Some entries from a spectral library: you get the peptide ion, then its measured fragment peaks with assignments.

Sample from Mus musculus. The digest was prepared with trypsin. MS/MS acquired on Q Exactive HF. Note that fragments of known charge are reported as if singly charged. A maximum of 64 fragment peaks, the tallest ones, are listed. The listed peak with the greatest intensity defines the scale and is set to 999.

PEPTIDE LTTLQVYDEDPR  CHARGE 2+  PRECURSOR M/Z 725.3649
169.134	16	?
175.119	50	y1+
185.092	14	?
187.144	109	a2+
197.129	86	b2-H2O+
199.108	16	?
215.139	87	b2+
227.102	29	?
228.134	19	internal QV
242.150	10	internal LQ
272.172	999	y2+
280.165	60	?
284.124	10	?
293.690	10	?
298.177	222	b3-H2O+
316.187	57	b3+
343.197	52	internal TLQ
360.103	15	internal DED
429.272	11	b4+
446.255	12	?
458.735	10	?
465.197	106	?
516.241	22	y4+
521.305	11	?
579.614	11	?
583.296	13	?
611.290	14	?
655.359	20	?
660.831	27	?
710.259	11	?
794.332	222	y6+
834.406	23	?
853.415	30	?
854.418	49	?
893.400	232	y7+
1004.437	49	y8-NH3+
1021.459	189	y8+
1134.546	24	y9+
1211.291	13	?
1235.593	65	y10+
1448.724	256	?
ID confidence: firm